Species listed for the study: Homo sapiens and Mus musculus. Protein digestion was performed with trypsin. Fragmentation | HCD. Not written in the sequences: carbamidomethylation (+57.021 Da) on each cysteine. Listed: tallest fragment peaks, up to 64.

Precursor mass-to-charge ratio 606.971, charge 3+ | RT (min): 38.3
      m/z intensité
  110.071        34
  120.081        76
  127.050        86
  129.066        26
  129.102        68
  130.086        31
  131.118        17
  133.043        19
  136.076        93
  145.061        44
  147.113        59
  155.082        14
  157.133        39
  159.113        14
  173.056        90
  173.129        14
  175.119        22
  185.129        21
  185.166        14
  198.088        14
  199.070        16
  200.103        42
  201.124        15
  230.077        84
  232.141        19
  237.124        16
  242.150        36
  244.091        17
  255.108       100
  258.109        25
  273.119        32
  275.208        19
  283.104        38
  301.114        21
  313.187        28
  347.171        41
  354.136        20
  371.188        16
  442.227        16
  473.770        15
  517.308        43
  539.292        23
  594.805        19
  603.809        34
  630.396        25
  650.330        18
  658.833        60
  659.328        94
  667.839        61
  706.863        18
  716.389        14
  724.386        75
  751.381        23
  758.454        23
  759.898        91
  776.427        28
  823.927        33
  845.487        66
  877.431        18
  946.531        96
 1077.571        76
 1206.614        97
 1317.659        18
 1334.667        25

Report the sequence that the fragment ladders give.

A precursor at m/z 606.971 with charge 3+ means a neutral mass of 1817.891 Da.

Take water plus a proton (19.018) as the start and read the y series from the C-terminus:
y1 147.113: +128.095 = K
y2 275.208: +128.095 = K
y4 517.308: +242.100 = tentatively N + Q, order unknown
y5 630.396: +113.088 = L/I
y6 758.454: +128.058 = Q
y7 845.487: +87.033 = S
y8 946.531: +101.044 = T
y9 1077.571: +131.040 = M
y10 1206.614: +129.043 = E
y11 1334.667: +128.053 = Q
The whole peptide (MH+) lies 484.23 above the last y ion, matching residues not identified by this step

b fragments, read from the N-terminus, starting with one proton (1.007):
b2 173.056: +172.049 = tentatively D + G, order unknown
b3 230.077: +57.021 = G
b4 301.114: +71.037 = A

The complement of y 1334.667 lies 184.12 from b 301.114: tentatively A + L/I, order unknown

Partial sequence: [172.049 Da]GA[184.12 Da]QEMTSQL[242.100 Da]KK. L = Leu or Ile.

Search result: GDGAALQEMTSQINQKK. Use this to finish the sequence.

172.049 Da is GD, whose residues add up to 172.048.
184.12 Da is AL, whose residues add up to 184.121.
242.100 Da is NQ, whose residues add up to 242.102.
Peptide mass: 1817.894 Da (calculated).

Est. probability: 0.99
Identified fragments: internal-GA 129.066 | y1-H2O 129.102 | y1-NH3 130.086 | a2 145.061 | y1 147.113 | internal-AL-CO 157.133 | b2 173.056 | internal-AL 185.129 | internal-GAA 200.103 | b3 230.077 | internal-LQ 242.150 | internal-DGA 244.091 | internal-QE 258.109 | a4 273.119 | y2 275.208 | b4-H2O 283.104 | b4 301.114 | internal-ALQ 313.187 | internal-ALQE 442.227 | y8²⁺ 473.770 | y4 517.308 | y9²⁺ 539.292 | y10-H2O²⁺ 594.805 | y10²⁺ 603.809 | y5 630.396 | y11-H2O²⁺ 658.833 | y11-NH3²⁺ 659.328 | y11²⁺ 667.839 | y12²⁺ 724.386 | y13-NH3²⁺ 751.381 | y6 758.454 | y13²⁺ 759.898 | y15²⁺ 823.927 | y7 845.487 | y8 946.531 | y9 1077.571 | y10 1206.614 | y11 1334.667